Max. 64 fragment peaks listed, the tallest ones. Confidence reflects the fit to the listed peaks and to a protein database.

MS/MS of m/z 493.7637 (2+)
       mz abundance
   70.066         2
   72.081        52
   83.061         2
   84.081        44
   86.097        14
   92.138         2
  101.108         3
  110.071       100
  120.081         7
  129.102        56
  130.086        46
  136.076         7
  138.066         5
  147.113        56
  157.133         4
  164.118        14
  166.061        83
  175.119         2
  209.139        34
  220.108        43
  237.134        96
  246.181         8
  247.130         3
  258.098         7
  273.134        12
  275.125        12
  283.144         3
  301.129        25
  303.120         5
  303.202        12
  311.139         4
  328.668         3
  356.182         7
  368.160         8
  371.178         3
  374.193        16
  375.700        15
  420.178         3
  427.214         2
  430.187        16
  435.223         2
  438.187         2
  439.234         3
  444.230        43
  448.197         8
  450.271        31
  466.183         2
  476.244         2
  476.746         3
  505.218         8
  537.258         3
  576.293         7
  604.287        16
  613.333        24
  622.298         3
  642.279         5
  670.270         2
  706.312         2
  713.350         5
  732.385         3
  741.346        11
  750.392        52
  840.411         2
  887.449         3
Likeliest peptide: VHHYFGVK - 99%
Theoretical neutral mass: 985.5134 Da | Matched intensity: 76% | Bond coverage: 7 of 7 | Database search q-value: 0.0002 | Organism: Acetivibrio thermocellus | Order not fixed by the main ion series: none
Labelled peaks: 110.071 -> immonium H; 237.134 -> b2; 147.113 -> y1; 129.102 -> y1-H2O; 72.081 -> immonium V; 750.392 -> y6; 130.086 -> y1-NH3; 84.081 -> immonium K-NH3; 444.230 -> y7++; 209.139 -> a2; 450.271 -> y4; 301.129 -> internal HY; 613.333 -> y5; 374.193 -> b3; 375.700 -> y6++; 275.125 -> internal HH; 303.202 -> y3; 273.134 -> internal HY-CO; 741.346 -> b6; 368.160 -> internal YFG; 246.181 -> y2; 448.197 -> internal HYF; 505.218 -> internal HYFG; 356.182 -> b3-H2O; 136.076 -> immonium Y; 120.081 -> immonium F; 713.350 -> a6; 311.139 -> internal YF; 537.258 -> b4; 247.130 -> internal HH-CO; 283.144 -> internal YF-CO; 101.108 -> immonium K; 371.178 -> b6++; 887.449 -> y7; 438.187 -> internal HHY; 840.411 -> b7

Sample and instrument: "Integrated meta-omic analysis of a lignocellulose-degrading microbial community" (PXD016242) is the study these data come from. Sample conditions: organism: SEM1b microbial consortium (Ruminiclostridium thermocellum, Coprothermobacter proteolyticus, Methanothermobacter thermautotrophicus and others); material: cells from culture; medium: spruce cellulose medium; time: 23 h. Digestion: trypsin. Run on Q Exactive, fragmented with HCD.